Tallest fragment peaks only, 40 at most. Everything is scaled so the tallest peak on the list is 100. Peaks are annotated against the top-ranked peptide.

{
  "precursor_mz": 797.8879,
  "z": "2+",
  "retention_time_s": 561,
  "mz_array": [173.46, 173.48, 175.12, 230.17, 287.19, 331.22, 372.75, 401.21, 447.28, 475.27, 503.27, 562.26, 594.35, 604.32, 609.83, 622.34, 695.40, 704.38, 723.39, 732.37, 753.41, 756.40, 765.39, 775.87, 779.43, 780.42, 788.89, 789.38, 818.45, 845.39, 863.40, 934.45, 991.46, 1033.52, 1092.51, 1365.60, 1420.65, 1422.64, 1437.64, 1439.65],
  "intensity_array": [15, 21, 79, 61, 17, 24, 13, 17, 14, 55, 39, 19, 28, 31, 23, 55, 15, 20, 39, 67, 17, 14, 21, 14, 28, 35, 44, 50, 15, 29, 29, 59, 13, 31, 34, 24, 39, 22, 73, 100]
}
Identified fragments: 175.12 y1, 230.17 intact tag, 287.19 b1, 475.27 a3, 503.27 b3, 562.26 y6, 604.32 b4, 704.38 a5, 732.37 b5, 788.89 p-H2O(2+), 789.38 p-NH3(2+), 845.39 y8-H2O, 863.40 y8, 934.45 b6, 991.46 y9, 1033.52 b7, 1092.51 y10, 1420.65 b12
Candidate: [TMT6plex]-GSETQW[Oxidation]VGGSADR
Probability correct: 90%
Calculated monoisotopic mass: 1593.7586 Da | Mass error: +1.7 ppm | Protein match: Fungal lipase-type domain-containing protein (CHLRE_09g399400v5, A0A2K3DCY5) | Protein's organism: Chlamydomonas reinhardtii | Stretches of unproven order: S2-E3, G8-D12

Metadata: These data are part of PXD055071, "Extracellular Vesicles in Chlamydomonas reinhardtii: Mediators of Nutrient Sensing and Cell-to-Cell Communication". In terms of species, the sample is from Chlamydomonas reinhardtii. Proteins were subjected to digestion with trypsin. Instrument used: Orbitrap Fusion. Fragmentation used: HCD.